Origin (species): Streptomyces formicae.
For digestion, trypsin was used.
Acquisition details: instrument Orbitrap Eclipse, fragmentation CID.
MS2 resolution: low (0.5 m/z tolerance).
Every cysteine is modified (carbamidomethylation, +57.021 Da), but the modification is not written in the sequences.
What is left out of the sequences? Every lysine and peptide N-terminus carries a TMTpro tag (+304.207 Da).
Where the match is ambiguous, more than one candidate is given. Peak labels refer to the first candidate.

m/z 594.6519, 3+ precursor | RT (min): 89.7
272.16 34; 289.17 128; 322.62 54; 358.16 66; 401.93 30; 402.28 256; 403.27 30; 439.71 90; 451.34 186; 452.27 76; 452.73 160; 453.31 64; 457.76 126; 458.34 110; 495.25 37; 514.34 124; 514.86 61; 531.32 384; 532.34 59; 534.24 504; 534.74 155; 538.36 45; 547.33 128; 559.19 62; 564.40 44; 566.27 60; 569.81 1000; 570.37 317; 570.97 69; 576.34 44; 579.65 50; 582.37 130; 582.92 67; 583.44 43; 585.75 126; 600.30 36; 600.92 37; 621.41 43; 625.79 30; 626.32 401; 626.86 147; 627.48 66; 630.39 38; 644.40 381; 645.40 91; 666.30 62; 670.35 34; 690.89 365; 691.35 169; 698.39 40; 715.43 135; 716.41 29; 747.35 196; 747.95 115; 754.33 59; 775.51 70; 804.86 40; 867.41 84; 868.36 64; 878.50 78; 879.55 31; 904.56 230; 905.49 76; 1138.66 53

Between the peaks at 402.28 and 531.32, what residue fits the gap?
The distance between the peaks is 129.04, which fits the residue mass of glutamate (E), 129.04.

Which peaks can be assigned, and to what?
289.17 -> y2; 402.28 -> y3; 531.32 -> y4; 715.43 -> y6; 358.16 -> y6++; 878.50 -> y7; 439.71 -> y7++; 547.33 -> b2; 775.51 -> b4; 904.56 -> b5; 452.73 -> b5++; 534.24 -> b6++; 626.32 -> b8++; 690.89 -> b9++; 747.35 -> b10++; 272.16 -> y2-NH3; 514.34 -> y4-NH3; 698.39 -> y6-NH3; 569.81 -> y9++ or b7++; 644.40 -> y5 or b3; 403.27 -> y3 13C; 532.34 -> y4 13C; 716.41 -> y6 13C; 879.55 -> y7 13C; 905.49 -> b5 13C

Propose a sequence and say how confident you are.
ELPMEYALELNR
Reliability: 99%
Next best: n/a

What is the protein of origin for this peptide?
Iron-sulfur cluster assembly protein SufB (KY5_1846c, A0A291Q605), residues 452 to 463 (not unique: other genes encoding it, 1).